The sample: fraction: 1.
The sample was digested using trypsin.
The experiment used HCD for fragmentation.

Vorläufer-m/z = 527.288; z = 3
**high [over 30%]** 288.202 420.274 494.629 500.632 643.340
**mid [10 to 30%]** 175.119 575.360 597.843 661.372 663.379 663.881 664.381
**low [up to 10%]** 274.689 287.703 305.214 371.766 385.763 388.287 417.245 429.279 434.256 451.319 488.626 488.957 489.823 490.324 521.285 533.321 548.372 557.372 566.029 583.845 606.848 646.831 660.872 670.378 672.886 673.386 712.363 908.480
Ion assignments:
| m/z | ion |
|---|---|
| 175.119 | y(1) |
| 287.703 | b(2)++ |
| 288.202 | y(2) |
| 305.214 | whole tag |
| 385.763 | b(4)++ |
| 417.245 | y(3) |
| 420.274 | b(5)-H3PO4++ |
| 494.629 | prec-H3PO4+++ |
| 521.285 | prec-H2O+++ |
| 533.321 | b(7)-H3PO4++ |
| 557.372 | b(2)-NH3 |
| 597.843 | b(8)-H3PO4++ |
| 643.340 | y(5) |
| 646.831 | b(8)++ |
| 712.363 | y(6)-H3PO4 |
| 908.480 | y(8)-H3PO4 |
Top hit: (tmtpro)-LRPVS(ph)PEEIR - 0.99
Modified residues: a TMTpro tag on the N-terminus and phosphorylation on S5
Elemental formula: C60[13C]7H116N17[15N]2O22P
Explained intensity: 60%
Backbone bonds with an ion: 6 of 9
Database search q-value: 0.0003
Precursor neutral mass: 1578.842 Da